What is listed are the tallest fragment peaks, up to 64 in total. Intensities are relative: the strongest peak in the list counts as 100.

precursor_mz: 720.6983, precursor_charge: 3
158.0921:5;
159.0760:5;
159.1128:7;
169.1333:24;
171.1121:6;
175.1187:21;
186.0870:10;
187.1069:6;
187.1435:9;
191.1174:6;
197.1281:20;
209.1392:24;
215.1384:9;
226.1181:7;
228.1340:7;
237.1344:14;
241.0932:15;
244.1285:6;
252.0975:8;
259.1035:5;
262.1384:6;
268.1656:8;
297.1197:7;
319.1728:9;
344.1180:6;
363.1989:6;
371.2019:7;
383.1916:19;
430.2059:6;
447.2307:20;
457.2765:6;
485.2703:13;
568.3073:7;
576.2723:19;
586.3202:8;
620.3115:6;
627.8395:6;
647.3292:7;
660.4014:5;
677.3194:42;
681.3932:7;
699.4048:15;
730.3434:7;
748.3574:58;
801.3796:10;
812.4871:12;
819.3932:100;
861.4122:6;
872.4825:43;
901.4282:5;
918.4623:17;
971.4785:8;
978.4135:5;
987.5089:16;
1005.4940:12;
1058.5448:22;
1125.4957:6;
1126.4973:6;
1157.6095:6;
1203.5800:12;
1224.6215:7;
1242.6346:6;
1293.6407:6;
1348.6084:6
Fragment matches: y1 = 175.1187, y3 = 319.1728, y4 = 447.2307, y5 = 576.2723, y6 = 677.3194, y7 = 748.3574, y8 = 819.3932, y9 = 918.4623, y10 = 1005.4940, y14 = 1348.6084, b2 = 244.1285, b5 = 485.2703, b6 = 586.3202, b7 = 699.4048, b8 = 812.4871, b13 = 1242.6346, y1-NH3 = 158.0921, y4-NH3 = 430.2059, y7-H2O = 730.3434, y8-H2O = 801.3796, y9-NH3 = 901.4282, b2-H2O = 226.1181, b6-H2O = 568.3073, b7-H2O = 681.3932, b13-H2O = 1224.6215, a5 = 457.2765, internal-SV-CO = 159.1128, internal-IG = 171.1121, internal-SV = 187.1069, internal-IT-CO = 187.1435, internal-IT-H2O = 197.1281, internal-IT = 215.1384, internal-IGG = 228.1340, internal-GGGD[+57.0215] = 344.1180
Candidate: DKGAITIIGGGD[+57.0215]SVAATEQSGR (70%)
Observed mass: 2159.073 Da

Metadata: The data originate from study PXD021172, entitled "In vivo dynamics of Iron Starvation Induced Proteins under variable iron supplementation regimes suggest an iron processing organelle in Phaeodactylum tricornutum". Sample source (organism): Phaeodactylum tricornutum. Experimental condition: material: cells. Peptides were generated by digestion with trypsin. The experiment used Q Exactive Plus as its mass spectrometer.